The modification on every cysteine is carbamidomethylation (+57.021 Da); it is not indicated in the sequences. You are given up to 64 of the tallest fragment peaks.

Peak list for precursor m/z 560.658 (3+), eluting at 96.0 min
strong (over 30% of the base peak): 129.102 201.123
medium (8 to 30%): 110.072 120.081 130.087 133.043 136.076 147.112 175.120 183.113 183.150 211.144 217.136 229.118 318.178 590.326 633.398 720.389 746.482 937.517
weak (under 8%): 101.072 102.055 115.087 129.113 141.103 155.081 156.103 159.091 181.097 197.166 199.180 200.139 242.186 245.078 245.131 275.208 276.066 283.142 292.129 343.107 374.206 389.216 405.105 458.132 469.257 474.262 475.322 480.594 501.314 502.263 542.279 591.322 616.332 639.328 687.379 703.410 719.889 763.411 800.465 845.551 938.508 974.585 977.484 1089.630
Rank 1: KIPLYQHIANLAGNK (99%)
Modifications: none
Elemental formula: C77H126N22O20
Matched intensity: 41%
Backbone bonds with an ion: 8 of 14
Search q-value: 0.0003
Precursor neutral mass: 1678.952 Da
Ion assignments:
- 101.07: Q immonium
- 110.07: H immonium
- 129.10: y1-H2O
- 130.09: y1-NH3
- 136.08: Y immonium
- 147.11: y1
- 242.19: b2
- 318.18: y3
- 389.22: y4
- 469.26: y9^2
- 616.33: y6
- 687.38: y7
- 719.89: y13^2
- 720.39: y13^2+i
- 800.47: y8
- 937.52: y9

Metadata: Protease used: trypsin. Mass spectrometer: Q Exactive.